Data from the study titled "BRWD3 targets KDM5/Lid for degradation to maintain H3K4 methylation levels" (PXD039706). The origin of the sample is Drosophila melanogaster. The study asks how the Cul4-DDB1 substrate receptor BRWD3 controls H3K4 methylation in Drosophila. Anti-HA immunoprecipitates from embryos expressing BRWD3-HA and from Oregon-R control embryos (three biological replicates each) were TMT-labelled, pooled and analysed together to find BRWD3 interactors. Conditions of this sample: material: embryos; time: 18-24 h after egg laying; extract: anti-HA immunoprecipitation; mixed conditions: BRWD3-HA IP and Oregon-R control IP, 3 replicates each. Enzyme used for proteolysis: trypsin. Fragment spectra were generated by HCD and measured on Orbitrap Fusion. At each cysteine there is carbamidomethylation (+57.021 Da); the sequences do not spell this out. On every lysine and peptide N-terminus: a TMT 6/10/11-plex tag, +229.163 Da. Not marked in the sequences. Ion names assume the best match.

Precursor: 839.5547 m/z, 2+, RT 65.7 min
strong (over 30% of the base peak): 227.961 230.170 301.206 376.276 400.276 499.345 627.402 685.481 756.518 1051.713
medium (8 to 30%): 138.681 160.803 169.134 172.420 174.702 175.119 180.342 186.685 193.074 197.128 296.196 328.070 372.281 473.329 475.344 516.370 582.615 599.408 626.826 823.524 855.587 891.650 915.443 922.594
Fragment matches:
376.276 y1
475.344 y2
685.481 y4
756.518 y5
855.587 y6
1051.713 y8
301.206 b1
400.276 b2
499.345 b3
627.402 b4
823.524 b6
922.594 b7
372.281 a2
599.408 a4
169.134 int. PV-CO
197.128 int. PV
296.196 int. PVV
230.170 intact tag
Top hit: AVVQPVVAPIVK (0.99)
Formula: C74[13C]8H142N16[15N]2O18; Share of listed intensity explained: 79%; Bond coverage: 9 of 11; Order not fixed by the main ion series: P5-V6, P9-I10